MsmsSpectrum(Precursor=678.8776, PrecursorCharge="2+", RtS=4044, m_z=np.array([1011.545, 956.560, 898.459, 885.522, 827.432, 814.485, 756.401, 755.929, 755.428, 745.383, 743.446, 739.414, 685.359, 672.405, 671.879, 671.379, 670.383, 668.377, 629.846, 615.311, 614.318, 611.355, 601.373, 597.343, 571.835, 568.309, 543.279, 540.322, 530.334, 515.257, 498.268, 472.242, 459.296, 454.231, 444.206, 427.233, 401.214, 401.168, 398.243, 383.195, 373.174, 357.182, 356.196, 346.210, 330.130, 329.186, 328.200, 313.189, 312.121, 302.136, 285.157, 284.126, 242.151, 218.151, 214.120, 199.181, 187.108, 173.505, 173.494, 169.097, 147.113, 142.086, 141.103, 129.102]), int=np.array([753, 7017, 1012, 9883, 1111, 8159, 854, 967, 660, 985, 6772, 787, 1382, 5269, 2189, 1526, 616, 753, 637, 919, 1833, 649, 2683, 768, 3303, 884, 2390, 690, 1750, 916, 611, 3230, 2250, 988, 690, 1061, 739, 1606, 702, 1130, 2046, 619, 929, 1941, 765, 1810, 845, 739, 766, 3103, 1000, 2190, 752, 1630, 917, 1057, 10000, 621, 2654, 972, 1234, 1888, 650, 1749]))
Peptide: VDK[Carboxymethyl]AAAAAAALQAK (prob. 75%)
Explained peaks:
| m/z | ion |
|---|---|
| 129.102 | y1-H2O |
| 147.113 | y1 |
| 187.108 | a2 |
| 214.120 | int AAA |
| 218.151 | y2 |
| 242.151 | int LQ |
| 285.157 | int AAAA |
| 302.136 | int DK[Carboxymethyl] |
| 313.189 | int ALQ |
| 328.200 | y7-NH3 2+ |
| 329.186 | y3-NH3 |
| 346.210 | y3 |
| 373.174 | int DK[Carboxymethyl]A |
| 383.195 | b3-H2O |
| 454.231 | b4-H2O |
| 459.296 | y4 |
| 472.242 | b4 |
| 530.334 | y5 |
| 543.279 | b5 |
| 571.835 | y12 2+ |
| 601.373 | y6 |
| 614.318 | b6 |
| 672.405 | y7 |
| 685.359 | b7 |
| 743.446 | y8 |
| 756.401 | b8 |
| 814.485 | y9 |
| 827.432 | b9 |
| 885.522 | y10 |
| 898.459 | b10 |
| 956.560 | y11 |
| 1011.545 | b11 |

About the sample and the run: Organism(s): Homo sapiens. Conditions of this sample: material: immortalized podocytes, streptavidin pulldown; treatment: BioID bait Cdc42; genotype: wild type. The digest was prepared with trypsin. Run on Orbitrap Fusion.